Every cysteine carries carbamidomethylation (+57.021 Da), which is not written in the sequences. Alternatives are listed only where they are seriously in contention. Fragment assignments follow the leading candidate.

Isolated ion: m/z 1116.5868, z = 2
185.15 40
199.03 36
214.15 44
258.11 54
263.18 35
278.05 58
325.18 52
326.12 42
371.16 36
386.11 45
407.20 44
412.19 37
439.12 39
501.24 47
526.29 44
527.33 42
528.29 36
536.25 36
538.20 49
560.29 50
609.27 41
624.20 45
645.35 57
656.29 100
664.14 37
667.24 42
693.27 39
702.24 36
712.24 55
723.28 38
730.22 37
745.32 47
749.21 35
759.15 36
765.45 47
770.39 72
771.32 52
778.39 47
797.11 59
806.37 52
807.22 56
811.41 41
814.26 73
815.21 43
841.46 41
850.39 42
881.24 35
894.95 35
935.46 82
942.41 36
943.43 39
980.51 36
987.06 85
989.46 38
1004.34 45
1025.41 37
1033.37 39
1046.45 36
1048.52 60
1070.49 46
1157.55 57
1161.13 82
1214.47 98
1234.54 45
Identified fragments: y6 656.29, y9 +WDI 1070.49, y14^2 770.39, b2 +VN 214.15, b6 693.27, b7 +L 806.37, b8 +E 935.46, b9 +I 1048.52, b5-18 538.20
Top candidate: VNNLDHLEIGGWDIPALVEK - 90%
Modified residues: none
Elemental formula: C101H158N26O31
Calculated mass: 2231.1586 Da
Error: +0.2 ppm
Bond coverage: 7 of 19
Species: Trichodesmium erythraeum
Order not shown by the fragments: V1-N2, N3-H6, W12-I14, P15-K20

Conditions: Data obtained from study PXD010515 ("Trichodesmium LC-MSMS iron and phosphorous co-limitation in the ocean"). The sample material stems from Trichodesmium erythraeum IMS101. Sample conditions: strain: IMS101. Cleavage enzyme: trypsin. The mass spectrometer was Orbitrap Fusion. Expect fragment mass errors of up to 0.5 m/z.